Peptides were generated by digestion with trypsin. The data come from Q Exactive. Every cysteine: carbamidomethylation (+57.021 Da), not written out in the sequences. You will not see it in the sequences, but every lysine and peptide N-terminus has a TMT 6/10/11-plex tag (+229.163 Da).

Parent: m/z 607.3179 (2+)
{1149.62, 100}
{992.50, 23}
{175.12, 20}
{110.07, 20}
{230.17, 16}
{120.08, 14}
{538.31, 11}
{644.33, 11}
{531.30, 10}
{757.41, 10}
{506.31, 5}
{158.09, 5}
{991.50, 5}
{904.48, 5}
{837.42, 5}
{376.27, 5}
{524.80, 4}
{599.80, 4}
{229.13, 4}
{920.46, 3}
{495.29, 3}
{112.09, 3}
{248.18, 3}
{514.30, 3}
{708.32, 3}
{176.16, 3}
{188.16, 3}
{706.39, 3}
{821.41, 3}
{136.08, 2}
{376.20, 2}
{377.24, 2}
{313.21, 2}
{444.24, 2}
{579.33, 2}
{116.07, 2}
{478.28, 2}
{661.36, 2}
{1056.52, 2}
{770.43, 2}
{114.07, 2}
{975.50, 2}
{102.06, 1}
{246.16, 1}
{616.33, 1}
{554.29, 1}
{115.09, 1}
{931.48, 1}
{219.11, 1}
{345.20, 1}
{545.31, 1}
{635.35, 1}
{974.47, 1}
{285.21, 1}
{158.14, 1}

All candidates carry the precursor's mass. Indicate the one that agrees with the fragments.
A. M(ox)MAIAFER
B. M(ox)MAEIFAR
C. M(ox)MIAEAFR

M(ox)MAEIFAR (B). b and y ions that find a matching peak: 4 for A, 8 for B and 4 for C.

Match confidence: 0.95
Interpreted peaks:
175.12 y(1)
230.17 cleaved tag
120.08 imm F
644.33 b(4)-CH4SO
757.41 b(5)-CH4SO
506.31 y(4)
158.09 y(1)-NH3
904.48 b(6)-CH4SO
837.42 y(7)
229.13 y(2)-NH3
112.09 imm R-NH3
708.32 b(4)
706.39 y(6)
821.41 b(5)
376.20 y(3)-NH3
444.24 b(2)-CH4SO
102.06 imm E
246.16 y(2)
635.35 y(5)